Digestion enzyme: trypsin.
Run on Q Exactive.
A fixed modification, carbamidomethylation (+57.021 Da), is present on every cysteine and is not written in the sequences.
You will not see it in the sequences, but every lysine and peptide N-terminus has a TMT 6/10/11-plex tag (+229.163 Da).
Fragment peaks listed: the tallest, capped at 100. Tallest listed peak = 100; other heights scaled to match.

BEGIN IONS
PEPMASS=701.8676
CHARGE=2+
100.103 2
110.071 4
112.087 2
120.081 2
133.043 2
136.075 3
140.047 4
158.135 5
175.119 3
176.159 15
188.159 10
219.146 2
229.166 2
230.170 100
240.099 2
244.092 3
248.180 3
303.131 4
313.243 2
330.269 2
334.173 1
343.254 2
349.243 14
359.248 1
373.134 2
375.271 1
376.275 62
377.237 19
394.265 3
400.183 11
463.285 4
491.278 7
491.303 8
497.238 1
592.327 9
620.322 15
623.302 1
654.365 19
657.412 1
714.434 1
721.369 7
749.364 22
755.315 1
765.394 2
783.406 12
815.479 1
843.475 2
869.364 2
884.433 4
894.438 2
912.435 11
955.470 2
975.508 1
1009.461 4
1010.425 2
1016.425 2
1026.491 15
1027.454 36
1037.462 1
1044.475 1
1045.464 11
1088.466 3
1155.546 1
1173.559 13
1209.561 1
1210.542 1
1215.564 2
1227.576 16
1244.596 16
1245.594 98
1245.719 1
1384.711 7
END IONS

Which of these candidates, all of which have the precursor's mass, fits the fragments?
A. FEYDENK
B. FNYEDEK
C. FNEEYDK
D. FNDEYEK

FNEEYDK, choice C.

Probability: 0.99
Fragment assignments:
F immonium	120.081
Y immonium	136.075
whole tag	230.170
int NE	244.092
a1+	349.243
y1-NH3+	359.248
int NEE	373.134
y1+	376.275
b1+	377.237
a2+	463.285
b2+	491.278
y2+	491.303
a3+	592.327
b3+	620.322
y3+	654.365
a4+	721.369
b4+	749.364
y4-H2O+	765.394
y4+	783.406
a5+	884.433
y5-H2O+	894.438
b5+	912.435
b6-NH3+	1010.425
y6+	1026.491
b6+	1027.454